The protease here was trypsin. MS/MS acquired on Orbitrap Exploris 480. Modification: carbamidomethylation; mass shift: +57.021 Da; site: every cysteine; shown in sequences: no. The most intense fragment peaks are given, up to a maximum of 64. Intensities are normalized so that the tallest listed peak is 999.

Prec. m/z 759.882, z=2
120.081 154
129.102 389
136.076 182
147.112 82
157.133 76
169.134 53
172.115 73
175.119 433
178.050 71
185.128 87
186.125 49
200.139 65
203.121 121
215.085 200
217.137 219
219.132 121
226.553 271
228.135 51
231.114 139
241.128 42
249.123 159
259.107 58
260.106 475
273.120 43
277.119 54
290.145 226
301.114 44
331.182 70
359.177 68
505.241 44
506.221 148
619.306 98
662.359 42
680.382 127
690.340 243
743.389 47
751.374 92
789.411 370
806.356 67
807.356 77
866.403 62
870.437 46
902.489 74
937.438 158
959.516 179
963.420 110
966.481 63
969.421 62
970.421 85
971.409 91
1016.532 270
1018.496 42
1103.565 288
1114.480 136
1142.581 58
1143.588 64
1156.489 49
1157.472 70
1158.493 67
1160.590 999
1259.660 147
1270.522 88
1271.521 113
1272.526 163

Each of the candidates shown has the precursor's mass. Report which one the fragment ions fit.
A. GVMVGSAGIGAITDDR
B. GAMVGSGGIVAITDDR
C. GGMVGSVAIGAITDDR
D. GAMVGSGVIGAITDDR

Option B, GAMVGSGGIVAITDDR.

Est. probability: 0.99
Fragment annotation: 175.119 = y1, 290.145 = y2, 506.221 = y4, 619.306 = y5, 690.340 = y6, 789.411 = y7, 902.489 = y8, 959.516 = y9, 1016.532 = y10, 1103.565 = y11, 1160.590 = y12, 1259.660 = y13, 260.106 = b3, 359.177 = b4, 273.120 = y2-NH3, 1142.581 = y12-H2O, 331.182 = a4, 751.374 = p-NH3²⁺, 157.133 = internal AI-CO, 185.128 = internal AI, 203.121 = internal MV-CO, 228.135 = internal GGI, 231.114 = internal MV, 1143.588 = y12-H2O 13C